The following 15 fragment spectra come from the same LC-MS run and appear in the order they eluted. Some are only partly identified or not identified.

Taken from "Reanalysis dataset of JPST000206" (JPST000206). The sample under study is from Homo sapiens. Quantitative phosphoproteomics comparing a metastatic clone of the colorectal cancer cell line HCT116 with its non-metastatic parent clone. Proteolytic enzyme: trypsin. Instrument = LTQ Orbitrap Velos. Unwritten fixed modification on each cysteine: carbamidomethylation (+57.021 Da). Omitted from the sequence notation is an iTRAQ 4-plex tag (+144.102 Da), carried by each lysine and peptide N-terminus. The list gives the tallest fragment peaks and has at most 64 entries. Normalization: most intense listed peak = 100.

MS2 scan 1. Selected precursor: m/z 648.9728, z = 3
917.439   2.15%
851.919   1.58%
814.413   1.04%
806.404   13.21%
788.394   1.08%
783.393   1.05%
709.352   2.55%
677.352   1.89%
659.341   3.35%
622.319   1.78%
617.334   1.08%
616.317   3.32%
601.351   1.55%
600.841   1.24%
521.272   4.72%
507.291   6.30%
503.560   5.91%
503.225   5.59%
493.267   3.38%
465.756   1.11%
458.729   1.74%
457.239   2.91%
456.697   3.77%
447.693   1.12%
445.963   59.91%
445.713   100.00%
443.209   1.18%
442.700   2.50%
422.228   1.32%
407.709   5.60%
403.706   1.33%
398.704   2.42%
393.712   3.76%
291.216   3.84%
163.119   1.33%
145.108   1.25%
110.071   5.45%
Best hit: HAS(ph)APSHVQPSDSEK
P(correct): 0.70
Close rivals: HASAPS(ph)HVQPSDSEK - 0.25
The fragments leave the site open.
Assigned peaks (best match):
  110.07 H immonium
  145.11 tag ion
  291.22 y1
  403.71 y6++
  407.71 b7-H3PO4++
  422.23 b3-H3PO4
  447.69 b7-H2O++
  456.70 b7++
  457.24 b8-H3PO4++
  458.73 y7-H2O++
  493.27 b4-H3PO4
  507.29 y3
  521.27 b9-H3PO4++
  616.32 parent-H3PO4+++
  622.32 y4
  677.35 b6-H3PO4
  709.35 y5
  783.39 y14-H3PO4++
  788.39 y6-H2O
  806.40 y6
  814.41 b7-H3PO4
  917.44 y7-NH3

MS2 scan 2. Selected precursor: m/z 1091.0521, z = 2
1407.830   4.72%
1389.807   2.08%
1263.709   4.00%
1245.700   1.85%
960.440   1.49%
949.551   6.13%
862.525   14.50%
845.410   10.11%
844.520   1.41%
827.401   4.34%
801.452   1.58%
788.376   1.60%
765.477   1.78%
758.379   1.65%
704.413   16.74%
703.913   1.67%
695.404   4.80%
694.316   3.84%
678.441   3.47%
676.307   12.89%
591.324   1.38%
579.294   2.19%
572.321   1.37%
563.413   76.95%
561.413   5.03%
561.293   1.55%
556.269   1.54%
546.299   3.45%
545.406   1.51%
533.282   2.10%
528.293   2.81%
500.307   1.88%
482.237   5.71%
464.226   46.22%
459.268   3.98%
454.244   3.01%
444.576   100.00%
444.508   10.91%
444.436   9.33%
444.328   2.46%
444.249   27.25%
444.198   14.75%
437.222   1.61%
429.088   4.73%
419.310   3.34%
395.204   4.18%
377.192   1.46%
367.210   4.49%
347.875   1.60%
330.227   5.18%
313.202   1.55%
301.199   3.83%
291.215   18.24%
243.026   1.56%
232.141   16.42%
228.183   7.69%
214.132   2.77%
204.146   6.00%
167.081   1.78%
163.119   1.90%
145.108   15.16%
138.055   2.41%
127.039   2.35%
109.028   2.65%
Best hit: SYS(ph)PDGKESPSDKK
P(correct): 0.55
Close rivals: SYSPDGKES(ph)PSDKK - 0.45
The fragments leave the site open.
Assigned peaks (best match):
  145.11 tag ion
  204.15 a1
  232.14 b1
  291.22 y1
  330.23 int GK
  367.21 a2
  377.19 b2-H2O
  395.20 b2
  459.27 int GKE
  464.23 b3-H3PO4
  545.41 y2-H2O
  546.30 int GKES
  563.41 y2
  572.32 int PSDK
  676.31 b5-H3PO4
  678.44 y3
  695.40 y9-H2O++
  704.41 y9++
  758.38 int PDGKES
  765.48 y4
  801.45 y11-H2O++
  844.52 y5-H2O
  862.53 y5
  949.55 y6
  1389.81 y9-H2O
  1407.83 y9

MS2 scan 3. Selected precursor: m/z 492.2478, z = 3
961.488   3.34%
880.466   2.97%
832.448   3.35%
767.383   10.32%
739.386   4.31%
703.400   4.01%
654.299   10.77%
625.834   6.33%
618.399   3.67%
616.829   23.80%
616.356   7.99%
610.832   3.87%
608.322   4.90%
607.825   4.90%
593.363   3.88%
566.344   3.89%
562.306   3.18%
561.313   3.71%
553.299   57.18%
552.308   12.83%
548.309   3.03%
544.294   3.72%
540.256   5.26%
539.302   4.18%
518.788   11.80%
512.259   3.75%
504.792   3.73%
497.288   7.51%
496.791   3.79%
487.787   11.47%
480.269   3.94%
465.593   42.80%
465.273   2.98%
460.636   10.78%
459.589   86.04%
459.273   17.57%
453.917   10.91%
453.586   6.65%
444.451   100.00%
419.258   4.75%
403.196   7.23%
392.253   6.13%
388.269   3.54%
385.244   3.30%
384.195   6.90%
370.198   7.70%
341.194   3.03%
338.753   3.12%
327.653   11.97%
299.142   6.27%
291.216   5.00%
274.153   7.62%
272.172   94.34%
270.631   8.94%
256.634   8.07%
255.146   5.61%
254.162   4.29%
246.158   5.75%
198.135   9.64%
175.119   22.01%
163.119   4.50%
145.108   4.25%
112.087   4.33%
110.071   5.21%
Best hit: EEHGGLIRS(ph)PR
P(correct): 0.99
Formula: C56[13C]3H100N20[15N]O21P
Assigned peaks:
  110.07 H immonium
  112.09 R-NH3 immonium
  145.11 tag ion
  175.12 y1
  246.16 a1
  254.16 y2-H2O
  255.15 y2-NH3
  270.63 b3++
  272.17 y2
  274.15 b1
  299.14 b4++
  327.65 b5++
  341.19 y3-H3PO4
  384.20 b6++
  403.20 b2
  419.26 y8-H3PO4++
  459.59 parent-H3PO4+++
  487.79 y9-H3PO4++
  512.26 a3
  518.79 b8++
  540.26 b3
  552.31 y10-H3PO4++
  553.30 b9-H3PO4++
  654.30 b5
  739.39 a6
  767.38 b6
  880.47 b7

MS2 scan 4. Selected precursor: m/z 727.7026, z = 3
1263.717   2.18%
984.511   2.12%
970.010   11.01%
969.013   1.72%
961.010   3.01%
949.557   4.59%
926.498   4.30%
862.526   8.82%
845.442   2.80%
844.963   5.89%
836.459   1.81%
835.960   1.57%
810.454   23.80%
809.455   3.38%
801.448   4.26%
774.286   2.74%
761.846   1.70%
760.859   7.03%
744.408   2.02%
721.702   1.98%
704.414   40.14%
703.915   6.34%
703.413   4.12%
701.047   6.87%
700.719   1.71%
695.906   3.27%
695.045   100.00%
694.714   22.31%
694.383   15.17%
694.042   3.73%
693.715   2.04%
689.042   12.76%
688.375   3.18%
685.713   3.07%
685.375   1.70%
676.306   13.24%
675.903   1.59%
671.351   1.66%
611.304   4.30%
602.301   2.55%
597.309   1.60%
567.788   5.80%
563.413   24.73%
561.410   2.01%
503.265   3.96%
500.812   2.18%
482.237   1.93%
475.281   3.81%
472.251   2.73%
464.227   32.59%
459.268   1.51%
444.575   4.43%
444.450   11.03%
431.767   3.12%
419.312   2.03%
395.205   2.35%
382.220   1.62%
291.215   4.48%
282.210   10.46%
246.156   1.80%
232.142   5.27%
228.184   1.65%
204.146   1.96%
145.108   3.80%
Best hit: SYS(ph)PDGKESPSDKK
P(correct): 0.99
Formula: C80[13C]12H150N21[15N]4O33P
Assigned peaks:
  145.11 tag ion
  204.15 a1
  232.14 b1
  282.21 y2++
  291.22 y1
  395.21 b2
  431.77 y5++
  459.27 int GKE
  464.23 b3-H3PO4
  475.28 y6++
  503.27 b7-H3PO4++
  563.41 y2
  567.79 b8-H3PO4++
  611.30 b9-H3PO4++
  671.35 int PDGKE
  675.90 y8++
  676.31 b5-H3PO4
  695.05 parent-H3PO4+++
  695.91 y9-NH3++
  704.41 y9++
  721.70 parent-H2O+++
  760.86 b12-H3PO4++
  774.29 b5
  801.45 y11-H2O++
  810.45 y11++
  844.96 y12-H3PO4++
  862.53 y5
  926.50 y13-H3PO4++
  949.56 y6

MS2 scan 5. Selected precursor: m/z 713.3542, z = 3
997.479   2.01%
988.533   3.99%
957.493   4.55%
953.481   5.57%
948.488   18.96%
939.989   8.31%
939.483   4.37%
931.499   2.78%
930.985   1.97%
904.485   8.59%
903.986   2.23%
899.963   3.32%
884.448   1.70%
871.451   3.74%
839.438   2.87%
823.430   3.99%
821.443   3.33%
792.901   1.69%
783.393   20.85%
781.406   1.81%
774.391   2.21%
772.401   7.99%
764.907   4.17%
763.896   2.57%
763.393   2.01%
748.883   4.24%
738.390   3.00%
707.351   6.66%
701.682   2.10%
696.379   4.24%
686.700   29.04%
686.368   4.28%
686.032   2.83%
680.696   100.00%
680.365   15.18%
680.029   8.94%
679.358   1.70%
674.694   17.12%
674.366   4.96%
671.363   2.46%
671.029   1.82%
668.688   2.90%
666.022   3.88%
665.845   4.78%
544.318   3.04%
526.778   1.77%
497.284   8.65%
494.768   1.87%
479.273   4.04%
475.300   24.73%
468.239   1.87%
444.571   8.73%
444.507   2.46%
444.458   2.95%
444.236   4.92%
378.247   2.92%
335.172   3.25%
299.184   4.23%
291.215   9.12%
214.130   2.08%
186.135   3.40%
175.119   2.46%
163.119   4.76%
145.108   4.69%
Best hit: PGPTPSGTNVGSSGRS(ph)PSK
P(correct): 0.98
Formula: C80[13C]6H145N26[15N]2O33P
Assigned peaks:
  145.11 tag ion
  186.14 int GR-CO
  214.13 int GR
  291.22 y1
  299.18 b2
  378.25 y2
  475.30 y3
  479.27 b4-H2O
  494.77 y9-H3PO4++
  497.28 b4
  544.32 y4-H3PO4
  680.37 y13-H3PO4++
  680.70 parent-H3PO4+++
  707.35 parent-H2O+++
  738.39 b7
  748.88 b15++
  772.40 y15-H3PO4++
  783.39 b16-H3PO4++
  839.44 b8
  871.45 y17-H3PO4++
  899.96 y18-H3PO4++
  953.48 b9
  988.53 y9-H3PO4

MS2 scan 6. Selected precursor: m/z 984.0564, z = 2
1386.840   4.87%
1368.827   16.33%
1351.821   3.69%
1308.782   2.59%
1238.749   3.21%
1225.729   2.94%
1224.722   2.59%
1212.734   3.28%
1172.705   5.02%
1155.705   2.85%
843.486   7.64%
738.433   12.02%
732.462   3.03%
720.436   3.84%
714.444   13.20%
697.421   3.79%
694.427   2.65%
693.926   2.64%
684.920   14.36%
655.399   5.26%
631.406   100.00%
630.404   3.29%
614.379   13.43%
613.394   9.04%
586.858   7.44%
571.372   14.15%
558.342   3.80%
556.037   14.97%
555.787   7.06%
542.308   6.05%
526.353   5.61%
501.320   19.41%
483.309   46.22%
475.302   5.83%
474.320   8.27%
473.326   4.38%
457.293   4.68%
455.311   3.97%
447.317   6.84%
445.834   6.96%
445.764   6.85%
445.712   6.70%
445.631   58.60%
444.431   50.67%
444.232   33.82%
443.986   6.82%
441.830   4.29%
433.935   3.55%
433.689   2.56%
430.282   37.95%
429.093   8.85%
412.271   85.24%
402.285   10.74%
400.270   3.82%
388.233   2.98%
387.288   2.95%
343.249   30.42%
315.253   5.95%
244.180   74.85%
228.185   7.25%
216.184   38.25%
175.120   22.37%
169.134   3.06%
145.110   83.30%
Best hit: VVSAPVGKET(ph)PSKR
P(correct): 0.98
Formula: C75[13C]9H148N22[15N]3O26P
Assigned peaks:
  145.11 tag ion
  175.12 y1
  216.18 a1
  244.18 b1
  315.25 a2
  343.25 b2
  402.29 a3
  412.27 b3-H2O
  430.28 b3
  447.32 y2
  457.29 int PSK
  473.33 a4
  483.31 b4-H2O
  501.32 b4
  526.35 int PVGK
  558.34 y7-H3PO4++
  586.86 y8-H3PO4++
  613.39 y4-H2O
  614.38 y4-NH3
  631.41 y4
  655.40 int PVGKE
  684.92 y10-H3PO4++
  714.44 y5-H3PO4
  720.44 y11-H3PO4++
  843.49 y6-H3PO4
  1155.71 b9
  1172.71 y8-H3PO4
  1238.75 b10-H3PO4
  1368.83 y10-H3PO4

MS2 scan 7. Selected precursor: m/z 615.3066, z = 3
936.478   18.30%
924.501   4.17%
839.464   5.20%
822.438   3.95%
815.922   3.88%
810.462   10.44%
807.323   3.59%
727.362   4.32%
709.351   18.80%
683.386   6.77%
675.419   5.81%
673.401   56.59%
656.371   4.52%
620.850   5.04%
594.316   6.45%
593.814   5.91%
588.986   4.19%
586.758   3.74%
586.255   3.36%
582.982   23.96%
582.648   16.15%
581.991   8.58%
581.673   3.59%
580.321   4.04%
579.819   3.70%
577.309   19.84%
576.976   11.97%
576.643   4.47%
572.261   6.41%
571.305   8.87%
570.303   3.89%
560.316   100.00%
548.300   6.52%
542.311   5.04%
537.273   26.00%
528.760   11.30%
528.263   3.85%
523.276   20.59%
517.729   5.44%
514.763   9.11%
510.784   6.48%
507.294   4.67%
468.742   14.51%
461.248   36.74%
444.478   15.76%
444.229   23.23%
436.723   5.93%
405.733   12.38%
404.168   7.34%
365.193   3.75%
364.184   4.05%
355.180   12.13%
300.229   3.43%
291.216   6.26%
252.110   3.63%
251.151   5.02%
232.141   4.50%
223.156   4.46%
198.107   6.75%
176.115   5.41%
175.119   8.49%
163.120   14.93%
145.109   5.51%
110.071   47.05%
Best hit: RHS(ph)SDINHLVTQGR
P(correct): 0.55
Close rivals: RHSS(ph)DINHLVTQGR - 0.40
The fragments leave the site open.
Assigned peaks (best match):
  110.07 H immonium
  145.11 tag ion
  175.12 y1
  223.16 int HL-CO
  232.14 y2
  251.15 int HL
  252.11 int NH
  355.18 b5-H3PO4++
  365.19 int INH
  404.17 b5++
  405.73 y7++
  461.25 y4
  468.74 b7-H3PO4++
  507.29 b3-H3PO4
  510.78 y9-NH3++
  517.73 b7++
  537.27 b8-H3PO4++
  542.31 y5-H2O
  560.32 y5
  582.65 parent-H3PO4+++
  582.98 parent-H3PO4+++ iso1
  586.26 b8++
  586.76 b8++ iso1
  593.81 b9-H3PO4++
  594.32 b9-H3PO4++ iso1
  656.37 y6-NH3
  673.40 y6
  709.35 b5-H3PO4
  807.32 b5
  810.46 y7
  822.44 b6-H3PO4
  924.50 y8
  936.48 b7-H3PO4

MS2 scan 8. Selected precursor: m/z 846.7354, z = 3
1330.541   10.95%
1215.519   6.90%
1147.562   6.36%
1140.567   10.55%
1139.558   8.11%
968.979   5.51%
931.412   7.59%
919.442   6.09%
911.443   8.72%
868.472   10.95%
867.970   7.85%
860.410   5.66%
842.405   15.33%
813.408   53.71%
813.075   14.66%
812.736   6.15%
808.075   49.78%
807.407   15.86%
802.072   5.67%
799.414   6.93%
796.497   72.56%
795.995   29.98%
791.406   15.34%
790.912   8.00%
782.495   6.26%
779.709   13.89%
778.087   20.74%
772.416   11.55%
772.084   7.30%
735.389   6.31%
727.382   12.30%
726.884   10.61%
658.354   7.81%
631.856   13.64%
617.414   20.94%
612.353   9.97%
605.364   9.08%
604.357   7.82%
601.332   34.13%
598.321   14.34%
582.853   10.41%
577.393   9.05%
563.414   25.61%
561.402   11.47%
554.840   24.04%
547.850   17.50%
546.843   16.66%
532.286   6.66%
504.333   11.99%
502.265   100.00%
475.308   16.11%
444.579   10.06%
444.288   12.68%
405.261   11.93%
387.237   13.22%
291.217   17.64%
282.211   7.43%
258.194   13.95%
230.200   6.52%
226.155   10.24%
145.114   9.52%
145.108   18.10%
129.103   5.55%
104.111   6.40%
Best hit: no peptide assigned

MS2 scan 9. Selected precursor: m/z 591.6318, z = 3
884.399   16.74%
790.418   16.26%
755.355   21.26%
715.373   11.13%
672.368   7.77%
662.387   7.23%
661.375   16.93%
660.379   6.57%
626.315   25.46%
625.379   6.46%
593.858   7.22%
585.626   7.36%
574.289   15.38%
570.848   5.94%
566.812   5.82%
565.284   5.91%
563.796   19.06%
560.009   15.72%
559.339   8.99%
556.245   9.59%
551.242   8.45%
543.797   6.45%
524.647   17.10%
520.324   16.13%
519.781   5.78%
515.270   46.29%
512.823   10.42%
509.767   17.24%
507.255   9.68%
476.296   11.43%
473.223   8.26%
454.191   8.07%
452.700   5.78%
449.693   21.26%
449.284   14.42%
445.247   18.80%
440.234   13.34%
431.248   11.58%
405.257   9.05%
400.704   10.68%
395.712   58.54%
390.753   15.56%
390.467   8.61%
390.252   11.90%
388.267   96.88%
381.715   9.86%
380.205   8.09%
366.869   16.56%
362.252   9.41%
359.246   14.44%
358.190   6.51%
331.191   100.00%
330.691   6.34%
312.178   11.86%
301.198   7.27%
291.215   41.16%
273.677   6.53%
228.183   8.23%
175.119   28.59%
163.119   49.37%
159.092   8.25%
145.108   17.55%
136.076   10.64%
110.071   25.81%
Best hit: KEDEVEEWQHR
P(correct): 0.99
Formula: C71[13C]6H117N21[15N]2O25
Assigned peaks:
  110.07 H immonium
  145.11 tag ion
  159.09 W immonium
  175.12 y1
  273.68 b2++
  312.18 y2
  331.19 b3++
  395.71 b4++
  440.23 y3
  445.25 b5++
  509.77 b6++
  565.28 b7-H2O++
  574.29 b7++
  585.63 parent-H2O+++
  626.32 y4
  661.38 b3
  662.39 b3 iso1
  755.36 y5
  790.42 b4
  884.40 y6

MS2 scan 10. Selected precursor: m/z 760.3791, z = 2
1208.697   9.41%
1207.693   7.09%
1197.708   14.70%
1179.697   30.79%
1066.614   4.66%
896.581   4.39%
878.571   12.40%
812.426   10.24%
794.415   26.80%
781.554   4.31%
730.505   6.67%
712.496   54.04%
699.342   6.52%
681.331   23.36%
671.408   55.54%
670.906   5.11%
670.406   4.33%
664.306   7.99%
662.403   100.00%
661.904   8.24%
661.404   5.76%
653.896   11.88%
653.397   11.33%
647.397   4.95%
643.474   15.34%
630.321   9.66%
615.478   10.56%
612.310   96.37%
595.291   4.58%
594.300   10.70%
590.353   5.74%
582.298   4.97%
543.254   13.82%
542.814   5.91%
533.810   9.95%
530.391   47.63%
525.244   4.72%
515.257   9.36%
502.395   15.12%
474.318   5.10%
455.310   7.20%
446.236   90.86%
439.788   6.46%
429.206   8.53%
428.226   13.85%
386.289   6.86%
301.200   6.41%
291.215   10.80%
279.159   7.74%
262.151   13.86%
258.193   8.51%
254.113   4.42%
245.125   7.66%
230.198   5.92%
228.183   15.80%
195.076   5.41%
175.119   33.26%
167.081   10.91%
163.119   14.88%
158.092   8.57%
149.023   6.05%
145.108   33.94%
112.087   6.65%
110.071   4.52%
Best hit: LKLS(ph)PS(ph)PSSR
P(correct): 0.95
Formula: C54[13C]6H108N16[15N]2O23P2
Assigned peaks:
  112.09 R-NH3 immonium
  145.11 tag ion
  158.09 y1-NH3
  175.12 y1
  230.20 a1
  245.13 y2-NH3
  258.19 b1
  262.15 y2
  386.29 int KL
  428.23 y4-H2O
  429.21 y4-NH3
  446.24 y4
  502.40 a2
  515.26 y5-H3PO4
  530.39 b2
  612.31 y6-H3PO4
  615.48 a3
  643.47 b3
  712.50 b4-H3PO4

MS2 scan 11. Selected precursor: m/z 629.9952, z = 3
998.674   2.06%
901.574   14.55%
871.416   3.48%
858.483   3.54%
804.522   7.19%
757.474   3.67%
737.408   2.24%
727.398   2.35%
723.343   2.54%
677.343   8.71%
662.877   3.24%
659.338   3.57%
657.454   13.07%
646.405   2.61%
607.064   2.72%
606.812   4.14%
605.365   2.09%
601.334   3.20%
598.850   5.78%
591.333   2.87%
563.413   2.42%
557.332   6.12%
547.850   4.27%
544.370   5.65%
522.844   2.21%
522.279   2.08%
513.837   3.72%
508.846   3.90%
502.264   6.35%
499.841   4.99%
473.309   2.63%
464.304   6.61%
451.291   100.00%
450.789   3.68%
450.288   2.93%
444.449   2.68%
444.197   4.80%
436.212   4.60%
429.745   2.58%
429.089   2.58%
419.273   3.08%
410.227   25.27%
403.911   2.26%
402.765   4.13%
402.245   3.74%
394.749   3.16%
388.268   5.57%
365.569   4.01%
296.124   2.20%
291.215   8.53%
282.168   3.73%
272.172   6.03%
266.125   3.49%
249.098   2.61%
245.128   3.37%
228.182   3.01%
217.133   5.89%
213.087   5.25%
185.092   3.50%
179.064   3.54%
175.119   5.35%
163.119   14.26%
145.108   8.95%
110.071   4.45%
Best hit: HQPST(ph)PDPFLKPR
P(correct): 0.90
Close rivals: HQPS(ph)TPDPFLKPR - 0.05
The fragments leave the site open.
Formula: C77[13C]6H131N22[15N]2O24P
Assigned peaks (best match):
  110.07 H immonium
  145.11 tag ion
  175.12 y1
  185.09 int PS
  213.09 int PD
  217.13 int PF-CO
  245.13 int PF
  272.17 y2
  282.17 b1
  402.77 y5++
  410.23 b2
  451.29 y6++
  544.37 y3
  557.33 y8++
  598.85 y9-H3PO4++
  657.45 y4
  677.34 b5-H3PO4
  804.52 y5
  901.57 y6

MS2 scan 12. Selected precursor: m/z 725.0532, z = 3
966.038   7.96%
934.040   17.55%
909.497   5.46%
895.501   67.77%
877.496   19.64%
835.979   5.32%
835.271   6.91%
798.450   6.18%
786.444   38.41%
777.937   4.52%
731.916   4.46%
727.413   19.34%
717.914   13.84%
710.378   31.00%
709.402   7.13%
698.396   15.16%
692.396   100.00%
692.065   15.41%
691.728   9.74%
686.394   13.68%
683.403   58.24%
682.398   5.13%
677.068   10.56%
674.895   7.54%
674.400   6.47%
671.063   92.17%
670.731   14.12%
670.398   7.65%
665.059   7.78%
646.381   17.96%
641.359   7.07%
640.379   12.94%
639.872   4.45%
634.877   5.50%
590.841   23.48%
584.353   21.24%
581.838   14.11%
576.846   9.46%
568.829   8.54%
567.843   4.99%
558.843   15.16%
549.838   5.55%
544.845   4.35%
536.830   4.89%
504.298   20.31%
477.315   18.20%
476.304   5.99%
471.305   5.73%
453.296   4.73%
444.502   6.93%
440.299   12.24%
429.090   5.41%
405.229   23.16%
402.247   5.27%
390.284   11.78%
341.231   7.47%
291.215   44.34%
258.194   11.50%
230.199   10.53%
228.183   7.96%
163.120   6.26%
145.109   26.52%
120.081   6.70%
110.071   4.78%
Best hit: IM(ox)VHS(ph)PTKPASYSVK
P(correct): 0.99
Formula: C86[13C]9H158N22[15N]3O28PS
Assigned peaks:
  110.07 H immonium
  145.11 tag ion
  230.20 a1
  258.19 b1
  291.22 y1
  341.23 b2-CH4SO
  390.28 y2
  405.23 b2
  440.30 b3-CH4SO
  453.30 int PTK-H2O
  471.31 int PTK
  476.30 a3
  477.32 y3
  504.30 b3
  584.35 y8++
  590.84 b8-H3PO4++
  634.88 y9++
  640.38 y4
  641.36 b4
  674.40 y10-H2O++
  674.90 y10-H2O++ iso1
  683.40 y10++
  692.40 parent-H3PO4+++
  709.40 y5-H2O
  710.38 b5-H3PO4
  717.91 y11-H3PO4++
  727.41 y5
  786.44 y12-H3PO4++
  798.45 y6
  835.98 y13-H3PO4++
  877.50 y7-H2O
  895.50 y7
  909.50 y14-H3PO4++

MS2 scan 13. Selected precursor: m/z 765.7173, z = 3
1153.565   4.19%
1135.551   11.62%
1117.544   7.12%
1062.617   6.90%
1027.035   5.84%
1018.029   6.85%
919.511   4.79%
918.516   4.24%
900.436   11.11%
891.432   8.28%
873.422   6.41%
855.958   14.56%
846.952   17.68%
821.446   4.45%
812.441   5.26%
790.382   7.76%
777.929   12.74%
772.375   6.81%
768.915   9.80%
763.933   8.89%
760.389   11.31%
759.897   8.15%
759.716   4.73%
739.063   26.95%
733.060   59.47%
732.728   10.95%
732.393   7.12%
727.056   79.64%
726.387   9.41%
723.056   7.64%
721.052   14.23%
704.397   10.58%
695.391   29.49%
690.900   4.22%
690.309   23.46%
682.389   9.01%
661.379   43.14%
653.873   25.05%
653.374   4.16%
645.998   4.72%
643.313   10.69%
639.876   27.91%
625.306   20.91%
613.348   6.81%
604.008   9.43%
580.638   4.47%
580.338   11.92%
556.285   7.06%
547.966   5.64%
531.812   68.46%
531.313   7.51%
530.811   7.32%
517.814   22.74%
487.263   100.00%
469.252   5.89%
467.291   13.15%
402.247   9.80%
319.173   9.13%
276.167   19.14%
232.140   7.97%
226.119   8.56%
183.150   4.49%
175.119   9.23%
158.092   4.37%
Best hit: EKDKEPFTFSS(ph)PASGR
P(correct): 0.98
Formula: C90[13C]9H156N24[15N]3O33P
Assigned peaks:
  158.09 y1-NH3
  175.12 y1
  232.14 y2
  319.17 y3
  402.25 int KE
  467.29 b4++
  469.25 y5-H2O
  487.26 y5
  531.81 b5++
  556.29 y6-H3PO4
  580.34 b6++
  643.31 y7-H3PO4
  653.87 b7++
  661.38 b3
  695.39 b8-H2O++
  704.40 b8++
  733.06 parent-H3PO4+++
  759.72 parent-H2O+++
  777.93 b9++
  790.38 y8-H3PO4
  812.44 b10-H2O++
  821.45 b10++
  855.96 b11-H3PO4++
  891.43 y9-H3PO4
  1062.62 b5
  1135.55 y11-H3PO4

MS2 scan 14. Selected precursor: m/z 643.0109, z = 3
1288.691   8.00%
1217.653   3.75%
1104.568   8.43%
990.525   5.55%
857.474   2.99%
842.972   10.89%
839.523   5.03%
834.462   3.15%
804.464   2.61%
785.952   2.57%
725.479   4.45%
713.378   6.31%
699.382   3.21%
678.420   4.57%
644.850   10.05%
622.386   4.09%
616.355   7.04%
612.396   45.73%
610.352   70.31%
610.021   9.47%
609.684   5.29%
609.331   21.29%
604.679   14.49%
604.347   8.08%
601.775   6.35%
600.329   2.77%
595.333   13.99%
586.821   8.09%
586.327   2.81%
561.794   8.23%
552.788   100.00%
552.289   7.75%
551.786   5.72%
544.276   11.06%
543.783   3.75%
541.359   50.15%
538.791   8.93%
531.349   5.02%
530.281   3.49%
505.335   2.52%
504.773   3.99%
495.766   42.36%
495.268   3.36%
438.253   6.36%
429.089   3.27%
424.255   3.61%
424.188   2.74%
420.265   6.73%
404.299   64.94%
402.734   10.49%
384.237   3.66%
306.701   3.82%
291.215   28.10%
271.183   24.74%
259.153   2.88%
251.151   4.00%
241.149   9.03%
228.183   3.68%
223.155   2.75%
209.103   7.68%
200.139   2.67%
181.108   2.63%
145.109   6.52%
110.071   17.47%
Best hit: NKFGS(ph)ADNIAHLK
P(correct): 0.99
Formula: C74[13C]9H136N22[15N]3O25P
Assigned peaks:
  110.07 H immonium
  145.11 tag ion
  181.11 int AH-CO
  209.10 int AH
  223.16 int HL-CO
  251.15 int HL
  259.15 b1
  271.18 y3++
  291.22 y1
  306.70 y4++
  402.73 b5-H3PO4++
  404.30 y2
  420.27 y6++
  438.25 b6-H3PO4++
  495.77 b7-H3PO4++
  531.35 b2
  541.36 y3
  552.79 b8-H3PO4++
  601.78 b8++
  609.33 b9-H3PO4++
  610.35 parent-H3PO4+++
  612.40 y4
  644.85 b10-H3PO4++
  678.42 b3
  713.38 b11-H3PO4++
  725.48 y5
  785.95 y12-H3PO4++
  804.46 b5-H3PO4
  839.52 y6
  990.53 b7-H3PO4
  1104.57 b8-H3PO4
  1217.65 b9-H3PO4
  1288.69 b10-H3PO4

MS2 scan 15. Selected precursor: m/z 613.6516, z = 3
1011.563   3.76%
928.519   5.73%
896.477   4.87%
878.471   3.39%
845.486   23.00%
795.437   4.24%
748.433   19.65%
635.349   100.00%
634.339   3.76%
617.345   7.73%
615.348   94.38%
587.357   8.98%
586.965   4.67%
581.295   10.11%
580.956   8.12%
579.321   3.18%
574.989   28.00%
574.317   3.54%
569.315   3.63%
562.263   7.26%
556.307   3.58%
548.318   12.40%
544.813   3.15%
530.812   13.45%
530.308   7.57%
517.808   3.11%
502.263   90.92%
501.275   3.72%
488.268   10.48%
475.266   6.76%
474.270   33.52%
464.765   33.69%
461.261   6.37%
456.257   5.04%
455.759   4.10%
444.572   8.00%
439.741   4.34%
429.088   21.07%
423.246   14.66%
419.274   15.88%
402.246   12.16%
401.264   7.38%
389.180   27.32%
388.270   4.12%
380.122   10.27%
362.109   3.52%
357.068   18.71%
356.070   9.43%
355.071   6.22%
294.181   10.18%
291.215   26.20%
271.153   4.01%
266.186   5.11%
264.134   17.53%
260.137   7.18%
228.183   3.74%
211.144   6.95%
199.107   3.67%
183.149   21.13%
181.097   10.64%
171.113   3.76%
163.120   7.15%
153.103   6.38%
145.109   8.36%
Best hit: DEILPTT(ph)PISEQK
P(correct): 0.85
Close rivals: DEILPT(ph)TPISEQK - 0.10
The fragments leave the site open.
Formula: C72[13C]6H132N17[15N]2O29P
Assigned peaks (best match):
  145.11 tag ion
  171.11 int PT-CO
  181.10 int PT-H2O
  183.15 int LP-CO
  199.11 int PT
  211.14 int LP
  260.14 b1
  291.22 y1
  362.11 int PTT(ph)-H2O
  380.12 int PTT(ph)
  389.18 b2
  401.26 y2-H2O
  402.25 y2-NH3
  419.27 y2
  423.25 y6++
  464.77 y7-H3PO4++
  474.27 a3
  475.27 a3 iso1
  502.26 b3
  530.31 y3-H2O
  548.32 y3
  587.36 a4
  615.35 b4
  617.35 y4-H2O
  635.35 y4
  748.43 y5
  795.44 b6-H2O
  845.49 y6
  928.52 y7-H3PO4